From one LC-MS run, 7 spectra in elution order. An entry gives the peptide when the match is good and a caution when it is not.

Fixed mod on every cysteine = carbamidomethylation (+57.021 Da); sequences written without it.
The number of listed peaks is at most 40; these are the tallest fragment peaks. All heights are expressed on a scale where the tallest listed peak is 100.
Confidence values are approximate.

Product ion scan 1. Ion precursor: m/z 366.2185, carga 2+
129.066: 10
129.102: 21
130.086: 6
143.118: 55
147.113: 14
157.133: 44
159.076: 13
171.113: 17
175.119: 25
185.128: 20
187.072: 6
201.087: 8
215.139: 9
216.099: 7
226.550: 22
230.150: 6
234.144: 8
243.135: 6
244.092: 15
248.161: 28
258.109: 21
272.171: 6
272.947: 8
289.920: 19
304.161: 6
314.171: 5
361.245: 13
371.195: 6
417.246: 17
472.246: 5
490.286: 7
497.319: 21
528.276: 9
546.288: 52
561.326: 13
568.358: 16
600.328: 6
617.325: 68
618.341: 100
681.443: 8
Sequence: LGAELTK (leaning) / LGAEITK (doubtful)
I/L variants: identical fragment masses.
Interpreted peaks, assuming the first: 129.10 (y1-H2O+), 130.09 (y1-NH3+), 143.12 (a2+), 147.11 (y1+), 171.11 (b2+), 230.15 (y2-H2O+), 248.16 (y2+), 258.11 (int. GAE), 314.17 (int. AEL), 361.25 (y3+), 371.20 (b4+), 490.29 (y4+), 561.33 (y5+), 600.33 (y6-H2O+), 618.34 (y6+)

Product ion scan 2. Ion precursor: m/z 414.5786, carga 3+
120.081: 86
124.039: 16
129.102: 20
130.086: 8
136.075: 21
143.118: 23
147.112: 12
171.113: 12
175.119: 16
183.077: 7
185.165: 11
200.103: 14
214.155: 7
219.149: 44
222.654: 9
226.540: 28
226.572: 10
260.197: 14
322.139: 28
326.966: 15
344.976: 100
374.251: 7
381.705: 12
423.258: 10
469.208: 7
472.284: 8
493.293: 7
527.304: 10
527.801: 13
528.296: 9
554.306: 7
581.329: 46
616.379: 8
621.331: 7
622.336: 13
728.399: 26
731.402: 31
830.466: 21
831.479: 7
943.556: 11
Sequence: no reliable match

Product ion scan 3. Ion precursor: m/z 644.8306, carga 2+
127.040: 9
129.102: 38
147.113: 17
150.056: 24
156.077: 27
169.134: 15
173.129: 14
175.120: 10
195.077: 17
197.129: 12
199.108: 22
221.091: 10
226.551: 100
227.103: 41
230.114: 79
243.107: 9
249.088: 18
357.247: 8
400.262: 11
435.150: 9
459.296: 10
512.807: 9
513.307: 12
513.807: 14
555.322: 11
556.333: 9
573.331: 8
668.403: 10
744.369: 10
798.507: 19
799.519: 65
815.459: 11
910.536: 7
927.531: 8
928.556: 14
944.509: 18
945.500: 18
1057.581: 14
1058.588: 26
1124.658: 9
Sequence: no confident match

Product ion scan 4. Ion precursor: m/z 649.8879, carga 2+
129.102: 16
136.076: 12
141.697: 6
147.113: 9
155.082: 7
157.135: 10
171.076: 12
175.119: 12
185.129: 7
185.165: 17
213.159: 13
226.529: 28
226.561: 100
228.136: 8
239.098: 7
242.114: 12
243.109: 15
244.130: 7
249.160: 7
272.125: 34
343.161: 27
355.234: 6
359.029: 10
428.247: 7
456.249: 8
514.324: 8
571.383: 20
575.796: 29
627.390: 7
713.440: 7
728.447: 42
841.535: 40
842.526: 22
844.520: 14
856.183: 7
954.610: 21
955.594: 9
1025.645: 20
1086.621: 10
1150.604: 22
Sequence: LVNQSSVPTLIK (leaning)
Interpreted peaks: 129.10 (y1-H2O+), 147.11 (y1+), 185.17 (a2+), 213.16 (b2+), 571.38 (y5+), 844.52 (y8+), 1086.62 (y10+)
Apparently also in the isolation window: DGVALITLNRPK (2+, m/z 648.89): 272.13 (b3+), 343.16 (b4+), 456.25 (b5+), 728.45 (y6+), 954.61 (y8+), 1025.65 (y9+)

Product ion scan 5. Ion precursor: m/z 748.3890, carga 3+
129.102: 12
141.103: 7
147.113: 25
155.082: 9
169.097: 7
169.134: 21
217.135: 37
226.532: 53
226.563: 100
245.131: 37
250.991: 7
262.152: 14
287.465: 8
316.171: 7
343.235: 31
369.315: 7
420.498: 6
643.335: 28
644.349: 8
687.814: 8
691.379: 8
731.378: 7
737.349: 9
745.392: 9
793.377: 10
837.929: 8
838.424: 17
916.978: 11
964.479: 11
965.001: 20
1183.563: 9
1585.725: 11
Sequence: LMAPGVADIEGSTHGHDVIPVK (tentative)
Interpreted peaks: 129.10 (y1-H2O+), 147.11 (y1+), 217.14 (a2+), 245.13 (b2+), 316.17 (b3+), 343.24 (y3+), 643.34 (y19+++), 837.93 (y16++)

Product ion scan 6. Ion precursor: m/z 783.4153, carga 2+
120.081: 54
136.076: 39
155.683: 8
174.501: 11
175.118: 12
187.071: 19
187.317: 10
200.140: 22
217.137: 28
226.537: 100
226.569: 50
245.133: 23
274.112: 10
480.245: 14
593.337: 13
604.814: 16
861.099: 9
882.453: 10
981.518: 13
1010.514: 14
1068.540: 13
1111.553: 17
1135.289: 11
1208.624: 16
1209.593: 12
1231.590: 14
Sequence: no peptide assigned

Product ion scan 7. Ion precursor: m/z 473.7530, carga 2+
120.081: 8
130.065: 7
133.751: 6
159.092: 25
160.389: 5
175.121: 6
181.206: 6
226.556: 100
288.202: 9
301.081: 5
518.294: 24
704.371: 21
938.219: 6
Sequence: [Acetyl]-SLWTEIR (fairly confident)
Calculated mass: 945.4920 Da | Error: -0.6 ppm | Matched intensity: 37% | Bond coverage: 4 of 6
Interpreted peaks: 159.09 (immonium W), 175.12 (y1+), 288.20 (y2+), 518.29 (y4+), 704.37 (y5+)

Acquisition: Derived from Fomitopsis pinicola. Digestion: trypsin. MS/MS acquired on Orbitrap Exploris 480.